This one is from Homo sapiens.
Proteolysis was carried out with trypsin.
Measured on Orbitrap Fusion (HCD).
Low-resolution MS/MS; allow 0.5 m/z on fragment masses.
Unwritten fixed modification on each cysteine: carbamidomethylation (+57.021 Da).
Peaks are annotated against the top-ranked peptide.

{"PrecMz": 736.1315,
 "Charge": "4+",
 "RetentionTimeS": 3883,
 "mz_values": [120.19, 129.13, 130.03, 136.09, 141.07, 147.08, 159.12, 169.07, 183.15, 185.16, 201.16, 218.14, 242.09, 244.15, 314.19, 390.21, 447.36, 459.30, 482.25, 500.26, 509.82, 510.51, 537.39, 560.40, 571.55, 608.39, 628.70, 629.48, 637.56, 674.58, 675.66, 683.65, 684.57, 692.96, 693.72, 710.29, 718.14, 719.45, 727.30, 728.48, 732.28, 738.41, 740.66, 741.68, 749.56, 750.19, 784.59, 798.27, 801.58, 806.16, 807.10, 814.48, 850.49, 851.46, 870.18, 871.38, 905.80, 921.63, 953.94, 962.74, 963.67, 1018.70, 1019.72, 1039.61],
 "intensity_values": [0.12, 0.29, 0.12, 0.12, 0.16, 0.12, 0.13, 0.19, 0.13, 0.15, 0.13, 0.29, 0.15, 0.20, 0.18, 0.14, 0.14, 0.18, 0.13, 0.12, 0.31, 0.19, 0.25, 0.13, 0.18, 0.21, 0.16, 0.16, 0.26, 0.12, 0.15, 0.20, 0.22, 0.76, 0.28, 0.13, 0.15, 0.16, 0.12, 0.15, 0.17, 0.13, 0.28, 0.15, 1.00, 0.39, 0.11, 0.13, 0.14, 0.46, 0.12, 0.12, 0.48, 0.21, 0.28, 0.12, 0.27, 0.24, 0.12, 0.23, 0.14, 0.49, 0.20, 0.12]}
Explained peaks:
147.08  y1
218.14  y2
390.21  y4
537.39  y5
608.39  y6
850.49  y8
921.63  y9
1018.70  y10
509.82  y10²⁺
244.15  b2
459.30  b4
571.55  b11²⁺
692.96  b13²⁺
749.56  b14²⁺
806.16  b15²⁺
870.18  b16²⁺
905.80  b17²⁺
962.74  b18²⁺
129.13  y1-H2O
201.16  y2-NH3
719.45  y7-H2O
120.19  imm. F
851.46  y8 13C
1019.72  y10 13C
Peptide candidates:
#1 KDQSPGKGTLEDQIIQANPALEAFGN[Deamidated]AK (95%)
Modifications: deamidation on N26; Molecular formula: C127H205N35O45; Calculated mass: 2940.4829 Da; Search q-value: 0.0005; Source protein: Myosin-7 (MYH7, P12883); Location: 207-234; Neutral mass: 2940.497 Da; Order not shown by the fragments: K1-D2, Q3-S4, P5-E11, D12-Q13, L21-E22, G25-N26